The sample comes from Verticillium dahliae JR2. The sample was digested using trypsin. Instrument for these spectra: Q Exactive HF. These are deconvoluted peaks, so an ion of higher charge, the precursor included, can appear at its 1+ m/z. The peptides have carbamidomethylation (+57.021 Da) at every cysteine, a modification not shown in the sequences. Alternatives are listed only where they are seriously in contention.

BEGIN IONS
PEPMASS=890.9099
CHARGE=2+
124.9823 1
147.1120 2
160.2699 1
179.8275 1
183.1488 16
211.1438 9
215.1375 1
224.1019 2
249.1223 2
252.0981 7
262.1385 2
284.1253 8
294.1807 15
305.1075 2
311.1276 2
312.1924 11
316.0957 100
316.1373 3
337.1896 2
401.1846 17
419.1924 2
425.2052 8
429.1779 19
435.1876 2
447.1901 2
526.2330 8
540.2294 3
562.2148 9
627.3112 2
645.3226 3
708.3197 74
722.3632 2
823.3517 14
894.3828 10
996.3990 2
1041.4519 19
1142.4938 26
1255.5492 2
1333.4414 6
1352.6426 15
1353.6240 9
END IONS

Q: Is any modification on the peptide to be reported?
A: Yes, cyclisation to pyroglutamate on the N-terminus and oxidation on M3.

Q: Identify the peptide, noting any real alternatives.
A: [Gln->pyro-Glu]-QGM[Oxidation]LPLTFADPADYDK
Estimated probability: 99%
Alternatives: none

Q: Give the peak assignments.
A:
147.11 → y_1
183.15 → int. LP-CO
211.14 → int. LP
215.14 → int. LT
249.12 → int. TF
252.10 → b_3-CH4SO
262.14 → y_2
284.13 → int. ADP
294.18 → int. PLT-H2O
312.19 → int. PLT
316.10 → b_3
401.18 → a_4
425.21 → y_3
429.18 → b_4
435.19 → int. TFAD
447.19 → int. PADY
526.23 → b_5
540.23 → y_4
562.21 → int. PADYD
645.32 → int. PLTFAD
708.32 → y_6
722.36 → b_7-H2O
823.35 → y_7
894.38 → y_8
1041.45 → y_9
1142.49 → y_10
1352.64 → y_12

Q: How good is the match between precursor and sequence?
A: With a calculated m/z of 890.9086, the error comes to +1.5 ppm.